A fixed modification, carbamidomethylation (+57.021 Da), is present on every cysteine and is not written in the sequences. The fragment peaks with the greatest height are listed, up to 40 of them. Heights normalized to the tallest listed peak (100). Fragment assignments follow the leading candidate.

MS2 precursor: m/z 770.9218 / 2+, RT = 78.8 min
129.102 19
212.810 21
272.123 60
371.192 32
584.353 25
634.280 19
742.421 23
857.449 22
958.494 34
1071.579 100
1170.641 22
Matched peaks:
- 129.102: a2
- 272.123: b3
- 371.192: b4
- 584.353: y5
- 742.421: y7
- 857.449: y8
- 958.494: y9
- 1071.579: y10
- 1170.641: y11
Matches: {"GVDVVLTDASPAQLR": "confident, 99%"}
Modifications: none
Precursor error: +2.2 ppm
Matched intensity: 89%
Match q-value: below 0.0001
Precursor neutral mass: 1539.829 Da

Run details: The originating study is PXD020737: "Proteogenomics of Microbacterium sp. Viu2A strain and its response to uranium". Taxonomy: Microbacterium sp. Recorded for this sample: strain: Viu2A. Proteins were subjected to digestion with trypsin. The instrument used was Q Exactive HF.